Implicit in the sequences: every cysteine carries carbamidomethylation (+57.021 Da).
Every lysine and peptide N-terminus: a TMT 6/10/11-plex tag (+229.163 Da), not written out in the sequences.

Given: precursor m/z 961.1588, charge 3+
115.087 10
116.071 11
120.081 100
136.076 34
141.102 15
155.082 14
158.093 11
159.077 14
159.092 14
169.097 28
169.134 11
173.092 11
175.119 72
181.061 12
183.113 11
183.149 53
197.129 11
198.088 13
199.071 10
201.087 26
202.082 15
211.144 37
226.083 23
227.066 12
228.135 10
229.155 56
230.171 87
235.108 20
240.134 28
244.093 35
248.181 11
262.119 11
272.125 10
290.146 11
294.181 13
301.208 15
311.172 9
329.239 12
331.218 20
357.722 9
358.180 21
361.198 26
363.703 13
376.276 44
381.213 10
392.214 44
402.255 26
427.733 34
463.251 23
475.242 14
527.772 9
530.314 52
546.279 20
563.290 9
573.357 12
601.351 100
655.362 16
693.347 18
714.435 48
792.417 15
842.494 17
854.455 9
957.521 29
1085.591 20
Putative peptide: TAQAIQDFNSAENLPLM[Oxidation]VFANWR (high, 99%)
Elemental formula: C126[13C]4H198N33[15N]O38S
Calculated mass: 2880.4432 Da
Mass error: +4.0 ppm
Matched intensity: 46%
Precursor neutral mass: 2880.455 Da
Ions assigned:
* 175.119 = y1
* 361.198 = y2
* 475.242 = y3
* 546.279 = y4
* 693.347 = y5
* 792.417 = y6
* 331.218 = b1
* 402.255 = b2
* 530.314 = b3
* 601.351 = b4
* 714.435 = b5
* 842.494 = b6
* 957.521 = b7
* 158.093 = y1-NH3
* 1085.591 = y9-CH4SO
* 573.357 = a4
* 358.180 = internal PLM[Oxidation]
* 120.081 = imm(F)
* 159.092 = imm(W)
* 230.171 = whole tag

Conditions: Material from Emiliania huxleyi was analysed. The proteins were cleaved with trypsin. Instrument used: Q Exactive HF. Fragmentation used: HCD.